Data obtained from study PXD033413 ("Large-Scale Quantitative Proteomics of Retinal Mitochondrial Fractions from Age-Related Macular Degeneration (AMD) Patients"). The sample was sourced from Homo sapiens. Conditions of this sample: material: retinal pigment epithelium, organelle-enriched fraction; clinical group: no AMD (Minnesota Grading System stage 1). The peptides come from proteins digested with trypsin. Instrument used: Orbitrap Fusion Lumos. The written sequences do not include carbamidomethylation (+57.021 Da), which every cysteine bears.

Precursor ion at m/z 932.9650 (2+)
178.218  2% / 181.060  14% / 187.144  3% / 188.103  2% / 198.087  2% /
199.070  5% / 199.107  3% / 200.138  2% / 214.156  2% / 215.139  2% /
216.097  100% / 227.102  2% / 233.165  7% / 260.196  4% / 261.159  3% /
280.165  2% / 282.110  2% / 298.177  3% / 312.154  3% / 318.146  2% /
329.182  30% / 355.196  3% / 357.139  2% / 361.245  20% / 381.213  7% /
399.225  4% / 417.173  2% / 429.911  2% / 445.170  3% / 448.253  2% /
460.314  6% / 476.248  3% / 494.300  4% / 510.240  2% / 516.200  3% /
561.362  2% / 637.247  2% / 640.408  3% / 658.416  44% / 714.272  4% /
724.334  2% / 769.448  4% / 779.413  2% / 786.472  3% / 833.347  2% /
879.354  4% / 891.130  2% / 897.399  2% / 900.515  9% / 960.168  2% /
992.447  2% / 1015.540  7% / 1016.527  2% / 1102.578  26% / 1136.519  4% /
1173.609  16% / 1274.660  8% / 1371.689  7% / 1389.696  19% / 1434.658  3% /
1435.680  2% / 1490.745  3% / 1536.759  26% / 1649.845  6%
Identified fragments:
TI-CO internal 187.144
a2 188.103
b2-H2O 198.087
b2-NH3 199.070
PT internal 199.107
TI internal 215.139
b2 216.097
IF-CO internal 233.165
y2 260.196
IF internal 261.159
PTV-H2O internal 280.165
PTV internal 298.177
b3-NH3 312.154
b3 329.182
y3 361.245
PTVT internal 399.225
SDNQ internal 445.170
a4 448.253
y4 460.314
b4 476.248
y5 561.362
y6-H2O 640.408
y6 658.416
y7-NH3 769.448
y7 786.472
y8 900.515
y9 1015.540
y10 1102.578
y11 1173.609
y12 1274.660
y13-H2O 1371.689
y13 1389.696
y14 1536.759
y15 1649.845
Interpretation: SQIFS[Formyl]TASDNQPTVTIK
Conf.: very likely
Molecular formula: C80H129N21O30
Calculated monoisotopic mass: 1863.9214 Da
Backbone bonds with an ion: 14 of 16
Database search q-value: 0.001
From protein: Endoplasmic reticulum chaperone BiP (HSPA5, P11021)
Organism: Homo sapiens
Precursor neutral mass: 1863.915 Da